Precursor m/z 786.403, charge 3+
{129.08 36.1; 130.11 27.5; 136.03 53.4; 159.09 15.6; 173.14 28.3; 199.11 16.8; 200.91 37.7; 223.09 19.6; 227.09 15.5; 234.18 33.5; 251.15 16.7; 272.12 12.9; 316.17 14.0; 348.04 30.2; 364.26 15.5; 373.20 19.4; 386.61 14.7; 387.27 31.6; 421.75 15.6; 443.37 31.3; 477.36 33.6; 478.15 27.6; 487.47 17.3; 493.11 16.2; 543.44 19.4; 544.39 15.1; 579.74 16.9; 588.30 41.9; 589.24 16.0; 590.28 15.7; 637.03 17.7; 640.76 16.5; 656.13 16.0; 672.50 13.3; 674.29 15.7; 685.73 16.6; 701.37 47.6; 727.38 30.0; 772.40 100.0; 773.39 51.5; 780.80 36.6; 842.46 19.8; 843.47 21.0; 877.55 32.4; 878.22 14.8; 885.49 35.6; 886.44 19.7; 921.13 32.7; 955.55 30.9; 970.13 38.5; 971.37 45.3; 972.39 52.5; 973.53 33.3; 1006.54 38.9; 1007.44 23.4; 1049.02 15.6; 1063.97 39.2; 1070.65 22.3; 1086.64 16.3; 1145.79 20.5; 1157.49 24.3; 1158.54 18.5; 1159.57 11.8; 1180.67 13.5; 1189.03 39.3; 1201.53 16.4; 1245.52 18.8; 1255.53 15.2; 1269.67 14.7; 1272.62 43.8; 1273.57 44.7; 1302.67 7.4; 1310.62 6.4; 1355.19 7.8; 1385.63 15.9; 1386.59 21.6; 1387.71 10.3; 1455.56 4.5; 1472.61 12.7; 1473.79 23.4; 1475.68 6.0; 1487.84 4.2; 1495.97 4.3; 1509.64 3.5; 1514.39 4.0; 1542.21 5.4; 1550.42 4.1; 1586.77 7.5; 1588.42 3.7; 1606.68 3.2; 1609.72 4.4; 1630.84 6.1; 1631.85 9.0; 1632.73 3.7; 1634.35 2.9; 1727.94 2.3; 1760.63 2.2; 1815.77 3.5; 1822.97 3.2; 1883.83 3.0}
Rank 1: RNVSMIALSIDSVEDHLGWSK
Confidence: 99%
Chemical formula: C102H165N29O33S; Calculated monoisotopic mass: 2356.1845 Da; Explained intensity: 50%; Backbone bonds with an ion: 15 of 20; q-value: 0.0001; Taxon: Xenopus laevis; Order not shown by the fragments: R1-N2, V3-M5, G18-W19, S20-K21
What each peak is: 234.18 y2; 477.36 y4; 590.28 y5; 727.38 y6; 364.26 y6²⁺; 842.46 y7; 421.75 y7²⁺; 971.37 y8; 1070.65 y9; 1157.49 y10; 579.74 y10²⁺; 1272.62 y11; 637.03 y11²⁺; 1385.63 y12; 1472.61 y13; 136.03 b2²⁺; 588.30 b5; 701.37 b6; 772.40 b7; 443.37 b8²⁺; 972.39 b9; 543.44 b10²⁺; 1386.59 b13; 1630.84 b15; 1255.53 y11-NH3; 1883.83 y17-NH3; 955.55 b9-NH3; 1269.67 b12-H2O; 129.08 a1 or y1-H2O; 386.61 y10³⁺ or b7²⁺; 885.49 b8 or y16²⁺; 159.09 imm(W); 589.24 b5 iso1; 773.39 b7 iso1; 973.53 b9 iso1; 1158.54 y10 iso1; 1387.71 b13 iso1

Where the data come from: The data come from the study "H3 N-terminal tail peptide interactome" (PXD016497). Organism of origin: Xenopus laevis. The proteins had been digested by trypsin. Instrument: Orbitrap Fusion, HCD. Fragments were measured at unit resolution, so match them within 0.5 m/z.